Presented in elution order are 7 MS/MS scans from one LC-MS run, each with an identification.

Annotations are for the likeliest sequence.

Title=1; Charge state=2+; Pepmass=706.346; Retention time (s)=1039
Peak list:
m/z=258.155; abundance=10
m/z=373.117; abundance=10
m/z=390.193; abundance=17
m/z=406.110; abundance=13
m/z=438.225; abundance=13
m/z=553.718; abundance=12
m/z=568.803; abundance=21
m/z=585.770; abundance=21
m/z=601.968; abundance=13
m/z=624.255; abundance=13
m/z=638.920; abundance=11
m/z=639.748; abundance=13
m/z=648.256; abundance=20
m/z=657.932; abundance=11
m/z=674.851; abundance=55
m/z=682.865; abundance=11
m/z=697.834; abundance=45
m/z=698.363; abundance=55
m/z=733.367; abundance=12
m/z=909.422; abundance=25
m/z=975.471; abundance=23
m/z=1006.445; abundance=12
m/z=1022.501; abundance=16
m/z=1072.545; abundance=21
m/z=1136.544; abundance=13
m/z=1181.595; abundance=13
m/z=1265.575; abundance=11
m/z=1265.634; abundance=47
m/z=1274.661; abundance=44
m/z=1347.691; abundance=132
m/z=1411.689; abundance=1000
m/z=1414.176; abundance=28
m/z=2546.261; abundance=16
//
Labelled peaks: y3 +NEK at 390.193 | y8 at 975.471 | y11 +GKN at 1274.661 | b8 at 909.422 | b9 +L at 1022.501 | b10 +N at 1136.544 | b11 +E at 1265.575 | b10-CH4SO at 1072.545 | p-NH3++ at 697.834 | p at 1411.689
ID: HGKNPVM(+15.99)ELNEK (confidence 0.90)
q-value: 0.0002
Protein's organism: Homo sapiens
Measured neutral mass: 1410.677 Da

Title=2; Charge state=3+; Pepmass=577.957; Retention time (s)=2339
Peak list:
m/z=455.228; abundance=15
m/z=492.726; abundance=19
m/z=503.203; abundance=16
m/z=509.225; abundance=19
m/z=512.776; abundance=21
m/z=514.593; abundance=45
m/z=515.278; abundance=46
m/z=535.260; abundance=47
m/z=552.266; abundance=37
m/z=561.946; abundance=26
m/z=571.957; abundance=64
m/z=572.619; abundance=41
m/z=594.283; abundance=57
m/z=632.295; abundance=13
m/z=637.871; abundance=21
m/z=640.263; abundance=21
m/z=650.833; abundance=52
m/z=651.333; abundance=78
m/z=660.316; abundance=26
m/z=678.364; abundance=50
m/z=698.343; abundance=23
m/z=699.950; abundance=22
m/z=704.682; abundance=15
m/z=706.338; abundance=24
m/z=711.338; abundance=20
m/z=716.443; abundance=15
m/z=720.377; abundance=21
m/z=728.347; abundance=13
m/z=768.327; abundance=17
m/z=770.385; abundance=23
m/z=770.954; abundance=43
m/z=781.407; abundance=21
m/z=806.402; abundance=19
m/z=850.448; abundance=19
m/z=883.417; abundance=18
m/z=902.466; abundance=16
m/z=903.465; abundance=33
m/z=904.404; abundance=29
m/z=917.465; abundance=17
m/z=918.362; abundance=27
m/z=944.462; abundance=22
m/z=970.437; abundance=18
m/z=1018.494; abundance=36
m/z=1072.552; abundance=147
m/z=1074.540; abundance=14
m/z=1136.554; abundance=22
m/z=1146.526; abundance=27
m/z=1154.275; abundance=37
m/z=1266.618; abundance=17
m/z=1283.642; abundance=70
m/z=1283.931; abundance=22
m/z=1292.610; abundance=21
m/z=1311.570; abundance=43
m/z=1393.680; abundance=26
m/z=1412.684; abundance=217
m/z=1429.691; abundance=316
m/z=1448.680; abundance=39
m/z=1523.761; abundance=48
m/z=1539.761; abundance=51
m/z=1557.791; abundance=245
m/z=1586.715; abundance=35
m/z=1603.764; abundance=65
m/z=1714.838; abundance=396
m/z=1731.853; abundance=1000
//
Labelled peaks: y8 at 1072.552 | y9++ +D at 594.283 | y10++ +L at 650.833 | y11 +E at 1429.691 | y12 +K at 1557.791 | b6 at 660.316 | b12 at 1448.680 | y10-NH3 at 1283.642 | y11-NH3 at 1412.684 | y11-H2O++ at 706.338 | y12-H2O at 1539.761 | y12-H2O++ at 770.385 | b8-H2O at 902.466 | p-H2O+++ at 571.957 | p at 1731.853 | y10++ isotope at 651.333
ID: SSKELDFLREENHK (confidence 0.90)
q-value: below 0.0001
Protein's organism: Homo sapiens
Measured neutral mass: 1730.849 Da

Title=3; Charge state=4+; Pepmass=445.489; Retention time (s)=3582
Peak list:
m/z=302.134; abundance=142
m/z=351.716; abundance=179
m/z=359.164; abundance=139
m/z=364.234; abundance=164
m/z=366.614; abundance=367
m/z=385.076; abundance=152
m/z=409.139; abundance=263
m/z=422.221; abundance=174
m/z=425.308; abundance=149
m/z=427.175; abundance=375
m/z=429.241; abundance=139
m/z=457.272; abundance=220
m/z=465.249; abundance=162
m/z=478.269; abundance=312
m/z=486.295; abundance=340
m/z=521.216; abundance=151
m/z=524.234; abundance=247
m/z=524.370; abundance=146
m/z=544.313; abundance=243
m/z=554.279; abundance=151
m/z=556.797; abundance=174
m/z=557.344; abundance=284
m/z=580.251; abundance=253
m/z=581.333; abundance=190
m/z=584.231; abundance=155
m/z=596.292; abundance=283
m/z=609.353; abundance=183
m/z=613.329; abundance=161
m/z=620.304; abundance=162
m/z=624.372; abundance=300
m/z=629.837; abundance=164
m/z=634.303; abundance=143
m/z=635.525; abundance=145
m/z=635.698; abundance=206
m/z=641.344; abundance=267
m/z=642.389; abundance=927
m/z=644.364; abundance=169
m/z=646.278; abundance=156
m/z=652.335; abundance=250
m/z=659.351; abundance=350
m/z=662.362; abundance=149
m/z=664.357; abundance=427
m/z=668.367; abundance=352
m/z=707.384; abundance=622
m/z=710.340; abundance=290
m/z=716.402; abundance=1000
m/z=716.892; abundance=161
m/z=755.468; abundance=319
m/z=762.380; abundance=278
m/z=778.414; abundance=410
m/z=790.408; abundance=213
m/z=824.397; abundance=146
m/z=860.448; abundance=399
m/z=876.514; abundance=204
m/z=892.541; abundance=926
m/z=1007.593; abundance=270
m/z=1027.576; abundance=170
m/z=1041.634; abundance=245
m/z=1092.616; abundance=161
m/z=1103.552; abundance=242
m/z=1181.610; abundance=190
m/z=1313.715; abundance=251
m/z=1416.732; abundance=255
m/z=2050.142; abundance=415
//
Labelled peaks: y4 at 457.272 | y6 +KG at 642.389 | y7 +L at 755.468 | y8 +H at 892.541 | y13++ at 716.402 | y12-NH3++ at 659.351 | y13-H2O++ at 707.384 | int LHL at 364.234
ID: ISM(+15.99)PDVDLHLKGPNVK (confidence 0.90)
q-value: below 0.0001
Protein's organism: Homo sapiens
Measured neutral mass: 1777.927 Da

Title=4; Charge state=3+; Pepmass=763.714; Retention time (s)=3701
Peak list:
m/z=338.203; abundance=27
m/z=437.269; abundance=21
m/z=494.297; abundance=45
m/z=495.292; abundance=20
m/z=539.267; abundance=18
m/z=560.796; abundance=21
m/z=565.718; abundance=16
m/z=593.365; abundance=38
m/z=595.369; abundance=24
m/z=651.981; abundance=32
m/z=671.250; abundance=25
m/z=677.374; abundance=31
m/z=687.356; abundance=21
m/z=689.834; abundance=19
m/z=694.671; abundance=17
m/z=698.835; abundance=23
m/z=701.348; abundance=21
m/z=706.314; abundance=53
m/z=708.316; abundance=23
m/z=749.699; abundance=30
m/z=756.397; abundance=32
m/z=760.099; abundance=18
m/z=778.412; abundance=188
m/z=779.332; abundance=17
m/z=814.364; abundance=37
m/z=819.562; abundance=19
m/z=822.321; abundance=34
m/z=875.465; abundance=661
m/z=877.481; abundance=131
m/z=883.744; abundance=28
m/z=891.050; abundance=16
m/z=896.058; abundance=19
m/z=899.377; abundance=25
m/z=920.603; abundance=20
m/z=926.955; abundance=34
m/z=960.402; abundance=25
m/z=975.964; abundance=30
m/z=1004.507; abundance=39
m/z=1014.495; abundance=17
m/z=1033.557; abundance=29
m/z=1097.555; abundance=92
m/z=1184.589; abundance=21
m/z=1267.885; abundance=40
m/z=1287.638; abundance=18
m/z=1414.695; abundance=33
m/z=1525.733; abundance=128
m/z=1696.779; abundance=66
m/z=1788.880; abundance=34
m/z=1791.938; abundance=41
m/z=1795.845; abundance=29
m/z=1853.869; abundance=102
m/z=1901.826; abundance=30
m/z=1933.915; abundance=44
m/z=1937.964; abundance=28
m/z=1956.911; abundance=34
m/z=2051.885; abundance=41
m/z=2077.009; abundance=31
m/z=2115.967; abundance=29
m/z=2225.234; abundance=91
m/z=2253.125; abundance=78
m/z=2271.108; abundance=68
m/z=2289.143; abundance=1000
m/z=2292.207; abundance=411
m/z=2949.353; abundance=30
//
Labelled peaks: y6 at 778.412 | y7 +P at 875.465 | y8 +E at 1004.507 | y14 at 1696.779 | y15 +V at 1795.845 | b3 +(-17.03)-QLI at 338.203 | b4 +V at 437.269 | b5 +G at 494.297 | b6 +V at 593.365 | b10 at 1097.555 | b11 +S at 1184.589 | y16-CH4SO at 1788.880 | y17-H2O at 1933.915 | b10-CH4SO at 1033.557 | b13-H2O++ at 698.835 | p at 2289.143
ID: (-17.03)-QLIVGVNKM(+15.99)DSTEPPYSQKR (confidence 0.90)
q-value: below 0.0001
Measured neutral mass: 2288.120 Da

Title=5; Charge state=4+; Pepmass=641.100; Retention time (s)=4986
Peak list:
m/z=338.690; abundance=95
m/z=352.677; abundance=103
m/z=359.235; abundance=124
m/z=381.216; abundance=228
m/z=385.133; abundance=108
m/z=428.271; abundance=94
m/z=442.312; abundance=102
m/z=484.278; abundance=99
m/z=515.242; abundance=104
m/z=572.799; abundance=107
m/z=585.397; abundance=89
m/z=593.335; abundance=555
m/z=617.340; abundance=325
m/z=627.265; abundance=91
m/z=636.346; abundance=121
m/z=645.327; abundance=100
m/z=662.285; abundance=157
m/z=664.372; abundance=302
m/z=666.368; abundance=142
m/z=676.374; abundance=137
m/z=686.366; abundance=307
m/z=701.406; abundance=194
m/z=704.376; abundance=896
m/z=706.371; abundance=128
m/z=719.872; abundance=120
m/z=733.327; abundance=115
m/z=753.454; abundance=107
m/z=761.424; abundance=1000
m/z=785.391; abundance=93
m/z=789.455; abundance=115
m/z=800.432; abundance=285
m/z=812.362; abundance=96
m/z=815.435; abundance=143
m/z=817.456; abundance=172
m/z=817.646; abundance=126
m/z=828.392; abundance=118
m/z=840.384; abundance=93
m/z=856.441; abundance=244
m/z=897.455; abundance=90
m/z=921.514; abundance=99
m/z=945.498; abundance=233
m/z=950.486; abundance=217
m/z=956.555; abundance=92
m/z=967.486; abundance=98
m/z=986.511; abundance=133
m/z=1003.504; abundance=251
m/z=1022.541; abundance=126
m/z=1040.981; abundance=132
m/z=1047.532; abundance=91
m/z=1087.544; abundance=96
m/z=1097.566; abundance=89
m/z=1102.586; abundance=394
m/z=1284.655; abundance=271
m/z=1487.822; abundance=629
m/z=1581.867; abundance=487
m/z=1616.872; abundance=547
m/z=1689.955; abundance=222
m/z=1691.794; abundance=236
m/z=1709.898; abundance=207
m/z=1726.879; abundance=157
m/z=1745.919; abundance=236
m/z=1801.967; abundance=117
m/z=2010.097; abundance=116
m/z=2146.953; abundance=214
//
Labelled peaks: y3 +AIR at 359.235 | y5 +SF at 593.335 | y6 +A at 664.372 | y7 +P at 761.424 | y7++ at 381.216 | y10 +VNQ at 1102.586 | y14 at 1487.822 | y15 +E at 1616.872 | b5 at 617.340 | b6 +S at 704.376 | b7 +L at 817.456 | b6-H2O at 686.366 | b7-CH4SO at 753.454 | b7-NH3 at 800.432 | a6 at 676.374 | a7 at 789.455
ID: RLTVM(+15.99)SLQESGLKVNQPASFAIR (confidence 0.90)
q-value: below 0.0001
Protein's organism: Homo sapiens
Measured neutral mass: 2560.371 Da

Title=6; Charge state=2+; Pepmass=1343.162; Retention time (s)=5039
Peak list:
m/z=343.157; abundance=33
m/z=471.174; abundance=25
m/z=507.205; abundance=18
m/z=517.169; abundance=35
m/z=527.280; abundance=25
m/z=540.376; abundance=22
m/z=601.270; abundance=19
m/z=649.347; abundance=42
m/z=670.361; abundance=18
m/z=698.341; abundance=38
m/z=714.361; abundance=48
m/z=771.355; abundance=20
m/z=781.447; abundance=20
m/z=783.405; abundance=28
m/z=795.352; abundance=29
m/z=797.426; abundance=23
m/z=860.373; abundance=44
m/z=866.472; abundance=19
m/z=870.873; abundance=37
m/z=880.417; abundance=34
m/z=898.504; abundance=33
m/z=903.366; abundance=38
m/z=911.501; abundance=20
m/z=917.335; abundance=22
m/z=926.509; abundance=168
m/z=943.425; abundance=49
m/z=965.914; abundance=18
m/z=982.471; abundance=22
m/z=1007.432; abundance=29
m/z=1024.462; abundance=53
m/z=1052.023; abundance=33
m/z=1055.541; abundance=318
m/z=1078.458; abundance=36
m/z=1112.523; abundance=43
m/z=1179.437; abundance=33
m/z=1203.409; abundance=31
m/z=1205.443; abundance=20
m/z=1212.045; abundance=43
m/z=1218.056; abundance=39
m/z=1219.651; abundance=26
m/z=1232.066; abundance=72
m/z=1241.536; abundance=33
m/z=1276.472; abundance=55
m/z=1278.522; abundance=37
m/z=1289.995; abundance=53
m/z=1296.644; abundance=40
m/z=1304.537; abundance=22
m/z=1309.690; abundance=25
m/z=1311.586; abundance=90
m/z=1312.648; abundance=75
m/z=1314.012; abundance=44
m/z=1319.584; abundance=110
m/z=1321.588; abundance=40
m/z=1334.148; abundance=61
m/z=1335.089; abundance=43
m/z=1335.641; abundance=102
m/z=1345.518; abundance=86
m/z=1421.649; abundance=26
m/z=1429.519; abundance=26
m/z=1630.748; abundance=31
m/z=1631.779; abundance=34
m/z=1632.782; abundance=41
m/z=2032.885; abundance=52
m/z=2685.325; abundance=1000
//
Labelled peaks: y8 at 1007.432 | y9 +A at 1078.458 | y12 +PSG at 1319.584 | y15 +PLT at 1630.748 | y16++ +E at 880.417 | b6 at 714.361 | b8 +LV at 926.509 | b9 +E at 1055.541 | p-H2O++ at 1334.148 | int TPSG at 343.157
ID: LLQETELVEPLTPSGAM(+15.99)PNQAQM(+15.99)R (confidence 0.90)
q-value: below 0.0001
Protein's organism: Homo sapiens
Measured neutral mass: 2684.309 Da

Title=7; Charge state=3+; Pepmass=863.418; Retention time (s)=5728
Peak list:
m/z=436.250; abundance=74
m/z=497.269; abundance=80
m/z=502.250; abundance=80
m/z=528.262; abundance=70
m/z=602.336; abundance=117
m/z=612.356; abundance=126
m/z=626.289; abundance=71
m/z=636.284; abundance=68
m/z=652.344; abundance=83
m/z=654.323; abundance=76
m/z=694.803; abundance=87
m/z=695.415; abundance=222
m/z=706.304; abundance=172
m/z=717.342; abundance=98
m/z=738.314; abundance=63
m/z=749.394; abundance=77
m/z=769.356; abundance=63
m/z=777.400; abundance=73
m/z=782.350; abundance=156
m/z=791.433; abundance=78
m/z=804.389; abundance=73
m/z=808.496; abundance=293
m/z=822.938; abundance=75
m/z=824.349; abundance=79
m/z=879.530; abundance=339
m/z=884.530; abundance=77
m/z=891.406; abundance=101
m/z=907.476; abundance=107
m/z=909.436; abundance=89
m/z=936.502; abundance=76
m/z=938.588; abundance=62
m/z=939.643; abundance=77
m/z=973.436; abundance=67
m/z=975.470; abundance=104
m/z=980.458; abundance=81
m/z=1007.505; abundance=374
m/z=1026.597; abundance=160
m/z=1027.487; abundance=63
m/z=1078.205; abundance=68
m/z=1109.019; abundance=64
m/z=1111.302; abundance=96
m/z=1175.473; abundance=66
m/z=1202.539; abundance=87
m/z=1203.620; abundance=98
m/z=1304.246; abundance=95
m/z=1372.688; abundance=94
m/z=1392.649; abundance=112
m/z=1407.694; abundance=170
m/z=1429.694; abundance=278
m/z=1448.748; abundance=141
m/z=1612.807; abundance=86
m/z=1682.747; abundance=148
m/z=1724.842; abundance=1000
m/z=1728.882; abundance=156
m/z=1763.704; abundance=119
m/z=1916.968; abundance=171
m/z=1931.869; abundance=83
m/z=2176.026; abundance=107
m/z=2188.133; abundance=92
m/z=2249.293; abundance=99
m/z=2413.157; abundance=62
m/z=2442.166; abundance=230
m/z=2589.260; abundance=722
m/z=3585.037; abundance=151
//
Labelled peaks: y6 at 695.415 | y7 +L at 808.496 | y8 +A at 879.530 | y9 +F at 1026.597 | y16++ at 909.436 | y19 +DKD at 2176.026 | y21++ +DI at 1202.539 | b5 at 528.262 | b22 at 2442.166 | b16-NH3 at 1763.704
ID: LADIDKDGM(+15.99)LDDDEFALANHLIK (confidence 0.90)
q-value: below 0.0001
Protein's organism: Homo sapiens
Measured neutral mass: 2587.232 Da

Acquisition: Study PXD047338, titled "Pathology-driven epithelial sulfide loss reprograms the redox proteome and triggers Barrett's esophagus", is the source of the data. The origin of the sample is Homo sapiens. Conditions of this sample: material: esophageal biopsy. Digestion enzyme: trypsin. Spectrometer: timsTOF Pro 2.